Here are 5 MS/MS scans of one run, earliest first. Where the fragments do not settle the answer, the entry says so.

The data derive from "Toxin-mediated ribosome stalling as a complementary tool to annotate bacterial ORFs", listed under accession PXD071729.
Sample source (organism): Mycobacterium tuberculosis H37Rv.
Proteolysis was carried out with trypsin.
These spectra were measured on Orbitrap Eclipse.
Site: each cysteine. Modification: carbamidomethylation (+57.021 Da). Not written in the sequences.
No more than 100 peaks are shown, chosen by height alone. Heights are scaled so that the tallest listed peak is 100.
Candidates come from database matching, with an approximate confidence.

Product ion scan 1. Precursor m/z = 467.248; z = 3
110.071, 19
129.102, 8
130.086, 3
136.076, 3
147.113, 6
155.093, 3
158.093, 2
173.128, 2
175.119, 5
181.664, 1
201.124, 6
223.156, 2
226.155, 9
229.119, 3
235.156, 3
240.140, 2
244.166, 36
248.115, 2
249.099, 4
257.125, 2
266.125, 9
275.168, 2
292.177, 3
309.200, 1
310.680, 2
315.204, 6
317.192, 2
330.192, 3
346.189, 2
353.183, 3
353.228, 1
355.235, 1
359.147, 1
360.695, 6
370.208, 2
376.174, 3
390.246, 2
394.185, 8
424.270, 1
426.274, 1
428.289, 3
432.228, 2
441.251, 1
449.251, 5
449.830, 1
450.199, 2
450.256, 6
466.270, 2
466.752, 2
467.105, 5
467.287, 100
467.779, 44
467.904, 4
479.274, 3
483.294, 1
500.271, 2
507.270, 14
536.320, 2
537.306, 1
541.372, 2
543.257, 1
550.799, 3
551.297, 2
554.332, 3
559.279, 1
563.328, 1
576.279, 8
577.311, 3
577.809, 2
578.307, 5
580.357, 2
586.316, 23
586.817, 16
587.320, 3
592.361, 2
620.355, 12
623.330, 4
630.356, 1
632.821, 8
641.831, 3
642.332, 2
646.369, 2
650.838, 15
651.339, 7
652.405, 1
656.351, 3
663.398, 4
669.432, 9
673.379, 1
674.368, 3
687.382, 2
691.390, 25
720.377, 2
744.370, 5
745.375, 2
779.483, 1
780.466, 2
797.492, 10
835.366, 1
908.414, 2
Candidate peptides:
1. VEATVRPENAASR	confident
Explained intensity: 17%; Bonds covered: 6 of 12; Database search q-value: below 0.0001; Precursor neutral mass: 1398.722 Da; Residues the ladder does not order: T4-V5, P7-S12
Assigned peaks: 586.32: y11 2+, 586.82: y11 2+ isotope, 650.84: y12 2+, 651.34: y12 2+ isotope, 201.12: a2, 744.37: y7, 175.12: y1, 587.32: y11 2+ 2nd isotope, 641.83: y12-H2O 2+, 577.31: y11-H2O 2+, 229.12: b2, 550.80: y10 2+, 577.81: y11-H2O 2+ isotope, 551.30: y10 2+ isotope, 642.33: y12-H2O 2+ isotope, 500.27: b5, 158.09: y1-NH3, 745.38: y7 isotope
Probably co-isolated: HQQILAPK [z=2] - 147.11: y1, 244.17: y2, 266.13: b2, 315.20: y3, 394.19: b3, 428.29: y4, 507.27: b4, 541.37: y5, 620.36: b5, 669.43: y6, 691.39: b6, 797.49: y7

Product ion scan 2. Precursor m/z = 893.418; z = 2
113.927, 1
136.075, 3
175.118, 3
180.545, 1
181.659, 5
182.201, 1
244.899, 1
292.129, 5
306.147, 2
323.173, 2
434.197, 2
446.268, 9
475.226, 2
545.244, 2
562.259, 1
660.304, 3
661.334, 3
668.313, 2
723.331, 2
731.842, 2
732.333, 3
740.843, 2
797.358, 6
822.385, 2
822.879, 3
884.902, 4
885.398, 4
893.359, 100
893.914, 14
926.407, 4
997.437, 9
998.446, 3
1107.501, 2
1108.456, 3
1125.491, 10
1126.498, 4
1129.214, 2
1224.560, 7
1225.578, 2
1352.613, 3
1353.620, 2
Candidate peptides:
1. AAYQQVQAEHNAANDR	confident
Explained intensity: 41%; Bonds covered: 11 of 15; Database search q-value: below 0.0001; Precursor neutral mass: 1784.821 Da; Residues the ladder does not order: N11-A12, A13-D15
Assigned peaks: 1125.49: y10, 997.44: y9, 1224.56: y11, 797.36: y7, 292.13: internal YQ, 926.41: y8, 884.90: p-NH3 2+, 1126.50: y10 isotope, 885.40: p-NH3 2+ isotope, 136.08: Imm-Y, 660.30: y6, 998.45: y9 isotope, 661.33: b6, 822.88: y14 2+ isotope, 732.33: y13-NH3 2+, 175.12: y1, 1352.61: y12, 1108.46: y10-NH3, 731.84: y13-H2O 2+, 1353.62: y12 isotope, 545.24: b5-NH3, 1107.50: y10-H2O, 740.84: y13 2+, 306.15: b3, 475.23: y4, 434.20: b4, 822.39: y14 2+, 668.31: y12-NH3 2+, 562.26: b5

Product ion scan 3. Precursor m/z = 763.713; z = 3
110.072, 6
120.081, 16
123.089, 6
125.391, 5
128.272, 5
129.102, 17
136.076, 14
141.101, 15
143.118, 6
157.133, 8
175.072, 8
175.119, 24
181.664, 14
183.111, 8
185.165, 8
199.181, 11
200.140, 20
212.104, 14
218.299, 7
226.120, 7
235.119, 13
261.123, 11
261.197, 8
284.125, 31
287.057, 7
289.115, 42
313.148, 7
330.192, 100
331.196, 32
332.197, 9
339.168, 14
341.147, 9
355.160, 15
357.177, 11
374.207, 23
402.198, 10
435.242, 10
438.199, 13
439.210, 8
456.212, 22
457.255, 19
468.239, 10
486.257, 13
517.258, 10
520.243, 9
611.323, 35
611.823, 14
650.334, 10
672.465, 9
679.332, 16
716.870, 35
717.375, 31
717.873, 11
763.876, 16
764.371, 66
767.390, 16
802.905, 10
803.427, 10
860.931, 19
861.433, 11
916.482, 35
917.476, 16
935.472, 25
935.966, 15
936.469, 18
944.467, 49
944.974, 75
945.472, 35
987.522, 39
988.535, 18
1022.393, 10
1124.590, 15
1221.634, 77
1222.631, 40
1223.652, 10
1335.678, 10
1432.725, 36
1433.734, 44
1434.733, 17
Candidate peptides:
1. SSNIPADATPNPHATAEQVAAAR	confident
Explained intensity: 58%; Bonds covered: 12 of 22; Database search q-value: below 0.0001; Precursor neutral mass: 2288.117 Da; Residues the ladder does not order: P5-D7, T15-A22
Assigned peaks: 1221.63: y12, 944.97: y19 2+ isotope, 944.47: y19 2+, 1433.73: y14 isotope, 289.12: b3, 1222.63: y12 isotope, 987.52: y10, 1432.73: y14, 916.48: y9, 611.32: y12 2+, 716.87: y14 2+, 945.47: y19 2+ 2nd isotope, 284.13: internal PAD, 717.38: y14 2+ isotope, 935.47: y19-H2O 2+, 175.12: y1, 374.21: a4, 456.21: internal PADAT, 936.47: y19-H2O 2+ 2nd isotope, 1434.73: y14 2nd isotope, 767.39: y15 2+, 935.97: y19-H2O 2+ isotope, 355.16: internal PADA, 1124.59: y11, 611.82: y12 2+ isotope, 339.17: internal EQV-H2O, 717.87: y14 2+ 2nd isotope, 357.18: internal EQV, 261.12: a3, 402.20: b4, 802.91: y16 2+, 1335.68: y13, 175.07: b2, 313.15: internal TPN, 110.07: Imm-H

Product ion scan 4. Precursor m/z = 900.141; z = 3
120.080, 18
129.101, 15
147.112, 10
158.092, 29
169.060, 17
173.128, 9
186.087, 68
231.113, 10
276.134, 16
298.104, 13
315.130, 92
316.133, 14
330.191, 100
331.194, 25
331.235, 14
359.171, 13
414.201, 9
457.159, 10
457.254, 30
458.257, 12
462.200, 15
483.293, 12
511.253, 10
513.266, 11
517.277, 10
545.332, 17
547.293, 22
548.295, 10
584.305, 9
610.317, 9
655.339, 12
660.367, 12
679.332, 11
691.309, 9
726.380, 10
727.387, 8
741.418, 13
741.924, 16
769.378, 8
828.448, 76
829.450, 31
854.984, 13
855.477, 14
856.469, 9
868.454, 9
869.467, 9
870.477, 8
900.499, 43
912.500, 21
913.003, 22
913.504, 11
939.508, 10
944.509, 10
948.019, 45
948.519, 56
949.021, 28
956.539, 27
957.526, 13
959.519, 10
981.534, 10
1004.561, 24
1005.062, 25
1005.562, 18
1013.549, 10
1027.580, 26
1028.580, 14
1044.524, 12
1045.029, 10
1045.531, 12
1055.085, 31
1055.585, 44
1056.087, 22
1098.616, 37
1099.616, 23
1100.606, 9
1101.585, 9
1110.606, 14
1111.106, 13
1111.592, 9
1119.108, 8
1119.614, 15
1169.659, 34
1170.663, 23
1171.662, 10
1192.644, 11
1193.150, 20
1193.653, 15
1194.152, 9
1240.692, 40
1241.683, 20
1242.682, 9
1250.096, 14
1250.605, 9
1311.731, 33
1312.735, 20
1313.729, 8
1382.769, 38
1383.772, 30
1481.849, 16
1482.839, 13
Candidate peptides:
1. NAEFQTLADQVVAAAAAAKPADVDALK	confident
Explained intensity: 69%; Bonds covered: 21 of 26; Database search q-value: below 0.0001; Precursor neutral mass: 2697.401 Da; Residues the ladder does not order: N1-A2, Q10-V11, P20-A21, V23-D24, A25-L26
Assigned peaks: 315.13: b3, 828.45: y8, 186.09: b2, 948.52: y20 2+ isotope, 948.02: y20 2+, 1055.59: y22 2+ isotope, 1240.69: y13, 1382.77: y15, 1098.62: y11, 1169.66: y12, 1311.73: y14, 829.45: y8 isotope, 1055.09: y22 2+, 1383.77: y15 isotope, 158.09: a2, 949.02: y20 2+ 2nd isotope, 956.54: y9, 1027.58: y10, 1005.06: y21 2+ isotope, 1004.56: y21 2+, 1099.62: y11 isotope, 1170.66: y12 isotope, 1056.09: y22 2+ 2nd isotope, 913.00: y19 2+ isotope, 912.50: y19 2+, 1312.74: y14 isotope, 1193.15: y24 2+ isotope, 1005.56: y21 2+ 2nd isotope, 120.08: Imm-F, 545.33: y5, 169.06: b2-NH3, 276.13: internal FQ, 741.92: y16 2+ isotope, 1481.85: y16, 462.20: b4, 1119.61: y23 2+ isotope, 129.10: y1-H2O, 1193.65: y24 2+ 2nd isotope, 316.13: b3 isotope, 1110.61: y23-NH3 2+, 331.24: y3, 1028.58: y10 isotope, 741.42: y16 2+, 1111.11: y23-NH3 2+ isotope, 854.98: y18 2+, 298.10: b3-NH3, 660.37: y6, 913.50: y19 2+ 2nd isotope, 1192.64: y24 2+, 147.11: y1, 1171.66: y12 2nd isotope, 939.51: y9-NH3, 414.20: internal ADQV, 691.31: b6, 1194.15: y24 2+ 3rd isotope, 1119.11: y23 2+, 1313.73: y14 2nd isotope

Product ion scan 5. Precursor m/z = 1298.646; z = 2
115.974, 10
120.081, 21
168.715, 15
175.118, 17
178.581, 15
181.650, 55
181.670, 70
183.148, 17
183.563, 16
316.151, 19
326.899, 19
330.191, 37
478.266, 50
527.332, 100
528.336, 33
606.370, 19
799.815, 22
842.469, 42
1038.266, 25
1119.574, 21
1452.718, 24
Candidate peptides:
1. SIDFPLGDDLAGYIAEAIAADPSFK	tentative
Precursor neutral mass: 2595.277 Da
Assigned peaks: 478.27: y4, 1452.72: y14, 1119.57: y11, 120.08: Imm-F, 316.15: b3